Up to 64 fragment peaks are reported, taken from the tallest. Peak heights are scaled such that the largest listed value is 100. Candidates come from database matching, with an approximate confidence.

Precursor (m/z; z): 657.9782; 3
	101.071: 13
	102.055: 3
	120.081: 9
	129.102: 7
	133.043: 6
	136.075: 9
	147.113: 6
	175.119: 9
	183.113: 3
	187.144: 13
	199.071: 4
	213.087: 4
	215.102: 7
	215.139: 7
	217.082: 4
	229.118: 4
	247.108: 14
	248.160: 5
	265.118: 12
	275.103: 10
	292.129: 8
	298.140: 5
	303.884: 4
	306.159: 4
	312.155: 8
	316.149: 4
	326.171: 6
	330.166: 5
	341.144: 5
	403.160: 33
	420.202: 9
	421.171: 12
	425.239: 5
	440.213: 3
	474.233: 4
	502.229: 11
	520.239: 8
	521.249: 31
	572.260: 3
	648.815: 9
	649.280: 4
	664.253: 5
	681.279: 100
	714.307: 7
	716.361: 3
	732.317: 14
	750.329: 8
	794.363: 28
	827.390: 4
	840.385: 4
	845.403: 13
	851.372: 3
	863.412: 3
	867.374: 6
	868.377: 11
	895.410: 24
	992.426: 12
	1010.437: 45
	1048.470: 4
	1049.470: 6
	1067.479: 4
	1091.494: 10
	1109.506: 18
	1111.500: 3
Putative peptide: EYQVETIVDTLC[Carbamidomethyl]TNMR
Certainty: 0.99
PTMs: carbamidomethylation on C12; Molecular formula: C82H134N22O30S2; Theoretical neutral mass: 1970.9078 Da; Matched intensity: 79%; Bond coverage: 13 of 15; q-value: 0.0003; Protein: Cullin-associated NEDD8-dissociated protein 2 (CAND2, O75155); Position in protein: 81-96; Species: Homo sapiens; Precursor neutral mass: 1970.913 Da
Interpreted peaks: [(101.071, "immonium Q"), (102.055, "a1"), (133.043, "immonium C(cam)"), (136.075, "immonium Y"), (175.119, "y1"), (187.144, "int. TI-CO"), (199.071, "int. DT-H2O"), (215.102, "int. VD"), (215.139, "int. TI"), (217.082, "int. DT"), (229.118, "int. VE"), (265.118, "a2"), (275.103, "b2-H2O"), (292.129, "int. YQ"), (298.140, "int. VDT-H2O"), (306.159, "y2"), (312.155, "int. VET-H2O"), (316.149, "int. VDT"), (330.166, "int. VET"), (341.144, "y5^2"), (403.160, "b3-H2O"), (420.202, "y3"), (421.171, "b3"), (502.229, "b4-H2O"), (520.239, "b4"), (521.249, "y4"), (649.280, "b5"), (664.253, "y5-NH3"), (681.279, "y5"), (732.317, "b6-H2O"), (750.329, "b6"), (794.363, "y6"), (845.403, "b7-H2O"), (863.412, "b7"), (895.410, "y7"), (992.426, "y8-H2O"), (1010.437, "y8"), (1091.494, "y9-H2O"), (1109.506, "y9")]

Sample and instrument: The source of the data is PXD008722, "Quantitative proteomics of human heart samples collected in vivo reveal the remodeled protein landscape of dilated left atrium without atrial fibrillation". In terms of species, the sample is from Homo sapiens. Experimental condition: material: right atrium biopsy; clinical group: mitral valve regurgitation; fraction: 9. Proteolytic enzyme: trypsin. MS instrument: Q Exactive | fragmentation: HCD.